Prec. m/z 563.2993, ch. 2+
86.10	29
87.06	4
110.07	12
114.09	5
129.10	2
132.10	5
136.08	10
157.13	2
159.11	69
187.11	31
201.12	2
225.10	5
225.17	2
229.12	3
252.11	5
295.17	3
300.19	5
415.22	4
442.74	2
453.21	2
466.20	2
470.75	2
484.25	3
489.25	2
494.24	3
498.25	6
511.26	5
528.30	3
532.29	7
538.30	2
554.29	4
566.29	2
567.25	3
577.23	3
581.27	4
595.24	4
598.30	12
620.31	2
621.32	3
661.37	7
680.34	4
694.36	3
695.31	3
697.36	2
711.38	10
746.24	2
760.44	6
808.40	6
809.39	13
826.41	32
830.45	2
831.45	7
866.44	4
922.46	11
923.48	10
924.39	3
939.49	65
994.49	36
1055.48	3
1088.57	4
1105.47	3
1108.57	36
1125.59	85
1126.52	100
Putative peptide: SVLDLSHNQL
Match probability: 0.99
Chemical formula: C48H80N14O17
Calculated monoisotopic mass: 1124.5826 Da
Mass error: +1.3 ppm
Share of listed intensity explained: 63%
Bonds covered: 7 of 9
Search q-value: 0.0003
Protein: Protein flightless-1 homolog (FLII, Q13045)
Observed mass: 1124.584 Da
Residues whose order the peaks leave open: S1-V2, H7-N8
Annotated peaks:
86.10	29 "Imm-L/I"
87.06	4 "Imm-N"
110.07	12 "Imm-H"
114.09	5 "y1-H2O"
129.10	2 "?"
132.10	5 "y1"
136.08	10 "?"
157.13	2 "?"
159.11	69 "a2"
187.11	31 "b2"
201.12	2 "LS internal"
225.10	5 "SH internal"
225.17	2 "?"
229.12	3 "LD internal"
252.11	5 "HN internal"
295.17	3 "?"
300.19	5 "b3"
415.22	4 "b4"
442.74	2 "?"
453.21	2 "DLSH internal"
466.20	2 "?"
470.75	2 "?"
484.25	3 "?"
489.25	2 "?"
494.24	3 "y4-NH3"
498.25	6 "?"
511.26	5 "y4"
528.30	3 "b5"
532.29	7 "?"
538.30	2 "?"
554.29	4 "prec-H2O^2+"
566.29	2 "?"
567.25	3 "?"
577.23	3 "?"
581.27	4 "y5-NH3"
595.24	4 "?"
598.30	12 "y5"
620.31	2 "?"
621.32	3 "?"
661.37	7 "?"
680.34	4 "?"
694.36	3 "y6-NH3"
695.31	3 "?"
697.36	2 "?"
711.38	10 "y6"
746.24	2 "?"
760.44	6 "?"
808.40	6 "y7-H2O"
809.39	13 "?"
826.41	32 "y7"
830.45	2 "?"
831.45	7 "?"
866.44	4 "b8"
922.46	11 "y8-NH3"
923.48	10 "?"
924.39	3 "?"
939.49	65 "y8"
994.49	36 "b9"
1055.48	3 "?"
1088.57	4 "?"
1105.47	3 "?"
1108.57	36 "?"
1125.59	85 "prec"
1126.52	100 "?"

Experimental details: Organism(s): Homo sapiens. The sample: run type: fraction series; strain: SK-N-MC expressing HLA-A*02:01; material: cells; health: Ewing sarcoma; treatment: untreated; extract: HLA class I peptides (bb7.2 immunoprecipitation); fraction: 1. Take into account that no protease digestion was applied to these peptides. The spectra were recorded on Orbitrap Fusion.